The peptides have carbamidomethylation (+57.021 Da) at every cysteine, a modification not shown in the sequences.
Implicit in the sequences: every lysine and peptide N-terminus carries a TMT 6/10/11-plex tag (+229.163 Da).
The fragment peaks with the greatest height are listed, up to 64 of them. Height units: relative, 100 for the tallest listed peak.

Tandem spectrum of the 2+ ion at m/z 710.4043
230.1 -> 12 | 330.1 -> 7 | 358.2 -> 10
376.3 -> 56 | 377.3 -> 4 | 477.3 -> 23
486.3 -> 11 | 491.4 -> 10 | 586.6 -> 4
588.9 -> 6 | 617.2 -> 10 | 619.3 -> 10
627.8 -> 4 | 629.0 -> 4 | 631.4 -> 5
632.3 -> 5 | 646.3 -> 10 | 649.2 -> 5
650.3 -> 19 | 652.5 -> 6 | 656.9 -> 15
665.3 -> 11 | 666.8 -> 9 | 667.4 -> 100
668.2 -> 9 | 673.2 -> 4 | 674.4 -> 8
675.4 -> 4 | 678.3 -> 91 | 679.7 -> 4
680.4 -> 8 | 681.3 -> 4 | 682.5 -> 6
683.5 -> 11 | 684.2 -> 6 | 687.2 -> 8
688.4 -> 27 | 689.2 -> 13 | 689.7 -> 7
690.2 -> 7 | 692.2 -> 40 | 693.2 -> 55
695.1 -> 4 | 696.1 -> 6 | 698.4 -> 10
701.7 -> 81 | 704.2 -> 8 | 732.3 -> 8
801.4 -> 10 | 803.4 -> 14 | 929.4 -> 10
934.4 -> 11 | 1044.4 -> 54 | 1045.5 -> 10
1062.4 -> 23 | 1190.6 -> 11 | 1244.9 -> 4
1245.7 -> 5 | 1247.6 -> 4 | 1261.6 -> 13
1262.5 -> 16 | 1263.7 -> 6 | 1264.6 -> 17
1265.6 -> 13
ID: QQMALQDK
Match probability: 0.99
PTMs: only the fixed ones
Calculated mass: 1418.7957 Da
Precursor error: -1.2 ppm
Neutral mass: 1418.794 Da
What each peak is: 330.1 -> a1, 358.2 -> b1, 376.3 -> y1, 377.3 -> y1 iso1, 486.3 -> b2, 491.4 -> y2, 617.2 -> b3, 619.3 -> y3, 688.4 -> b4, 689.2 -> b4 iso1, 701.7 -> precursor-H2O²⁺, 732.3 -> y4, 801.4 -> b5, 803.4 -> y5, 929.4 -> b6, 934.4 -> y6, 1044.4 -> b7, 1062.4 -> y7

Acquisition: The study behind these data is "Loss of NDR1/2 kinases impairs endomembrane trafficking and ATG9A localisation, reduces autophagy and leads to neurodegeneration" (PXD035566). The biological source of the sample is Mus musculus. Hippocampus lysis, trypsin digestion, TMT 10-plex labelling, pooling, C18 cleanup, sequential TiO2/Fe-NTA phosphoenrichment (flow-through for total proteome), high-pH reversed-phase fractionation; DDA on Orbitrap Eclipse with HCD MS2 or SPS MS3. Conditions of this sample: strain: C57BL/6J background; material: hippocampus; time: postnatal day 20; extract: total proteome (phospho-enrichment flow-through), high-pH reversed-phase fraction; tmt mix: 5 control and 5 Ndr1/2 double knockout hippocampi; fraction: high-pH fraction 4. The peptides come from proteins digested with trypsin. The instrument was Orbitrap Eclipse, and the fragmentation method was CID. Fragment tolerance: 0.5 m/z.